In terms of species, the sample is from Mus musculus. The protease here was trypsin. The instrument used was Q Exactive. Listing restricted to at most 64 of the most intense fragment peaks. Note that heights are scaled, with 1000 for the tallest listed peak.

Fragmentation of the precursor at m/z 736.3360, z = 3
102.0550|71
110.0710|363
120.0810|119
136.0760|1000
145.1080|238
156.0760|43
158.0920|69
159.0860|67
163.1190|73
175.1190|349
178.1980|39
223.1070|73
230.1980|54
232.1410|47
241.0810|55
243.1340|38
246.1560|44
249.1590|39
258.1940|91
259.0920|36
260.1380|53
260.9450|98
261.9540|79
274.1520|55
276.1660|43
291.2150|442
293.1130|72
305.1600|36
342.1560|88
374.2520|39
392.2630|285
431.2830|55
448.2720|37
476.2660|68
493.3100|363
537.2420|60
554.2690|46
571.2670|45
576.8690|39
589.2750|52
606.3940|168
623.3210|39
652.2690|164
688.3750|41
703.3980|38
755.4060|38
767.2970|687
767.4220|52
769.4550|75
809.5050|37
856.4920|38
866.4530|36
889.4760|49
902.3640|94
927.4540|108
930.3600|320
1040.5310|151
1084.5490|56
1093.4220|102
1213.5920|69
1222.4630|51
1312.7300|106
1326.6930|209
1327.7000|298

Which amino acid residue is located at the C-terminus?
Lysine (K).

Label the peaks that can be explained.
immonium E = 102.06, immonium Y = 136.08, whole tag = 145.11, a1 = 232.14, EE-H2O internal = 241.08, EE internal = 259.09, b1 = 260.14, y1 = 291.22, YE internal = 293.11, y2-H2O = 374.25, y2 = 392.26, y3 = 493.31, b3 = 537.24, y4 = 606.39, b4 = 652.27, b5 = 767.30, y5 = 769.46, y6 = 856.49, a6 = 902.36, b6 = 930.36, b7 = 1093.42, b8 = 1222.46

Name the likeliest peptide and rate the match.
(+144.10)-DYNDDYYEESYLTTK(+144.10)
Conf.: confident
Competing matches: none close

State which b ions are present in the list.
b1, b3, b4, b5, b6, b7 and b8.

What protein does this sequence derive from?
Emerin (Emd, O08579), residues 90 to 104.